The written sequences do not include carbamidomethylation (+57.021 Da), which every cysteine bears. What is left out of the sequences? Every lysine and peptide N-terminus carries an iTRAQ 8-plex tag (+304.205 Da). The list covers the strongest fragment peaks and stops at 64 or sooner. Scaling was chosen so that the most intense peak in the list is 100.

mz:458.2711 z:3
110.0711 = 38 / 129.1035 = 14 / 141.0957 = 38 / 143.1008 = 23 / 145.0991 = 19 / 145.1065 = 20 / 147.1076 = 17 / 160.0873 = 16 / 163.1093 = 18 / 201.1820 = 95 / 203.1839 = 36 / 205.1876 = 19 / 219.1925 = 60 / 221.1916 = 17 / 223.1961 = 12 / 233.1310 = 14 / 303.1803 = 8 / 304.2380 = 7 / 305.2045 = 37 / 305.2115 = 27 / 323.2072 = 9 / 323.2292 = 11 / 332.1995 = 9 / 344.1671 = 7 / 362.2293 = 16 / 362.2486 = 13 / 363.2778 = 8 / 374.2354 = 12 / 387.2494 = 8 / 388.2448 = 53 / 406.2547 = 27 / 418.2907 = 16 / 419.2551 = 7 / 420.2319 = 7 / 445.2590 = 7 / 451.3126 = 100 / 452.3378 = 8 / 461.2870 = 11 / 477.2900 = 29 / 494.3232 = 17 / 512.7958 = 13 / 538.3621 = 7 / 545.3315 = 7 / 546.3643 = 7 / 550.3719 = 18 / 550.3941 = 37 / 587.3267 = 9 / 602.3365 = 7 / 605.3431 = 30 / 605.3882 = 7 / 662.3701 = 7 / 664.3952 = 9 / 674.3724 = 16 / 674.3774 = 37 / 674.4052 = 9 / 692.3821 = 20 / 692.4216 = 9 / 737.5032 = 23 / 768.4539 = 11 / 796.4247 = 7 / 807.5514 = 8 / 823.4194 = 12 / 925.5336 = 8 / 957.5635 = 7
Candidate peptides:
- TAQSMVK [firm, 99%]
Theoretical neutral mass: 1371.8005 Da
Precursor error: -6.6 ppm
Measured neutral mass: 1371.791 Da
Residues the ladder does not order: none
Fragment ions: 451.31 -> y1; 550.37 -> y2; 768.45 -> y4; 406.25 -> b1; 477.29 -> b2; 605.34 -> b3; 692.38 -> b4; 823.42 -> b5; 664.40 -> y3-NH3; 674.38 -> b4-H2O; 305.21 -> intact tag

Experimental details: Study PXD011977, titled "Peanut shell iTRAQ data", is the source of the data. The biological source of the sample is Arachis hypogaea. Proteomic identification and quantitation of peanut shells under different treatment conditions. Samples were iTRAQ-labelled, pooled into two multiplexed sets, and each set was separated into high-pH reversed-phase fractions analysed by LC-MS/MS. Sample details: run type: fraction series; material: shell; extract: high-pH reversed-phase peptide fraction; itraq channels: mixed treatment conditions. Proteolysis: trypsin. For these measurements the instrument was TripleTOF 5600.